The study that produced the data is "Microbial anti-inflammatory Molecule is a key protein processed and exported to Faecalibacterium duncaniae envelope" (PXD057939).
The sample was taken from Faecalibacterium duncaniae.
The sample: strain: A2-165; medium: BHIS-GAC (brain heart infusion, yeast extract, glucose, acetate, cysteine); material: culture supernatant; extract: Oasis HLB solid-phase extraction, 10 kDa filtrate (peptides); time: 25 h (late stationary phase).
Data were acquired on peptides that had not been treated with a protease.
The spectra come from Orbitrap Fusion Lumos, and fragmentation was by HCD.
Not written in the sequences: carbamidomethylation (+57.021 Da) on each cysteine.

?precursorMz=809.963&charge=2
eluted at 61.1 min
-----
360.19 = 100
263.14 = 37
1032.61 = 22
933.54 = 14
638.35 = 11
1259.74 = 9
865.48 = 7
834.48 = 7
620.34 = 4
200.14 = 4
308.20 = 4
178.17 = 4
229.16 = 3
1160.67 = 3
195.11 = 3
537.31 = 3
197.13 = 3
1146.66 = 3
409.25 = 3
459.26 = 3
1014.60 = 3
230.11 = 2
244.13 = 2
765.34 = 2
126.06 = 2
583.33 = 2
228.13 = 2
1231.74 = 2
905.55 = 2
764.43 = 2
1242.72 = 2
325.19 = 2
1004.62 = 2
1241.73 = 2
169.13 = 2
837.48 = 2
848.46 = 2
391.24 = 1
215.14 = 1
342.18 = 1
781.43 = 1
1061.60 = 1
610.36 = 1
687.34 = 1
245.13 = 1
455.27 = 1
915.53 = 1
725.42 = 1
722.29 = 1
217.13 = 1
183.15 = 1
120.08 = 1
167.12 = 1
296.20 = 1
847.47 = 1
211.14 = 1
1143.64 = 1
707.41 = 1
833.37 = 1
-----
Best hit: NIPPLTQTPVVVPPF - 99%
Monoisotopic mass: 1617.9130 Da
Source protein: Beta-casein (CSN2, P02666)
Residues: 88-102
Measured neutral mass: 1617.911 Da
Order taken from the database: N1-I2, P4-Q7, P9-V10, P14-F15
Peak labels: immonium F (120.08), internal-PP-CO (167.12), internal-PV-CO (169.13), internal-IP-CO (183.15), internal-PP (195.11), internal-PV (197.13), a2 (200.14), internal-IP (211.14), internal-LT (215.14), b2 (228.13), internal-TQ (230.11), y2-H2O (245.13), y2 (263.14), internal-PVV (296.20), internal-IPP (308.20), b3 (325.19), y3-H2O (342.18), y3 (360.19), internal-PPLT (409.25), y4 (459.26), internal-PPLTQ (537.31), internal-PPLTQT (638.35), b7 (764.43), y8-H2O (837.48), b8-H2O (847.47), b8-NH3 (848.46), b8 (865.48), b10 (1061.60), b11-NH3 (1143.64), b11 (1160.67), a12 (1231.74), b12-H2O (1241.73), b12-NH3 (1242.72), b12 (1259.74)